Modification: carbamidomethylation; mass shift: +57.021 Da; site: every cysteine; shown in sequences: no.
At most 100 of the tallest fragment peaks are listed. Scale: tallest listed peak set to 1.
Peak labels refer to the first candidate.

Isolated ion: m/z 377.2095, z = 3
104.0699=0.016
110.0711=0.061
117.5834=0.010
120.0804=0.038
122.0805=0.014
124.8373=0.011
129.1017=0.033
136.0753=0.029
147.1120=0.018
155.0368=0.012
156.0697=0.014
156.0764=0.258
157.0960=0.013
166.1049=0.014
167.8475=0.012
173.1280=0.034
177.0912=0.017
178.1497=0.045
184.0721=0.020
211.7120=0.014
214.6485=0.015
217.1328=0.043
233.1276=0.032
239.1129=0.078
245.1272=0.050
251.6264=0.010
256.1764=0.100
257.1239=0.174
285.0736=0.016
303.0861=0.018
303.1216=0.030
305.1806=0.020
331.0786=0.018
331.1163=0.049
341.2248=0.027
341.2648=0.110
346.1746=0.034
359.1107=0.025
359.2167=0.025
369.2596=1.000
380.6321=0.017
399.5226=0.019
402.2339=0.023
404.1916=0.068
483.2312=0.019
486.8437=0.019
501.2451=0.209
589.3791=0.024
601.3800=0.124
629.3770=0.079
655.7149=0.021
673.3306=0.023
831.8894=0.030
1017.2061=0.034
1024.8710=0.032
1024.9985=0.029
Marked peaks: 156.0764 (y1), 257.1239 (y2), 404.1916 (y3), 501.2451 (y4), 256.1764 (b2), 369.2596 (b3), 629.3770 (b5), 239.1129 (y2-H2O), 483.2312 (y4-H2O), 120.0804 (b2-NH3²⁺), 341.2648 (a3), 601.3800 (a5), 217.1328 (int. PF-CO), 245.1272 (int. PF), 346.1746 (int. PFT), 110.0711 (immonium H), 136.0753 (immonium Y)
Best candidate: RVLPYPFTH [99%]
Modifications: none
Calculated mass: 1128.6080 Da
Precursor error: -1.2 ppm
Order not fixed by the main ion series: R1-V2, P4-Y5

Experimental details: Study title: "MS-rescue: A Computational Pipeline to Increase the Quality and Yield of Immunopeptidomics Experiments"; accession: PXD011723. The biological material was derived from Homo sapiens. Experimental condition: strain: Jurkat; material: cells; health: T-cell acute lymphoblastic leukemia; treatment: lysis with Triton X-100; dose: 0.113% (w/v); detergent concentration: high relative to critical micelle concentration; extract: HLA class I immunoprecipitation (W6/32); fraction: pooled odd fractions. Protease digestion: not performed. Measurements were performed with Orbitrap Fusion Lumos as the instrument.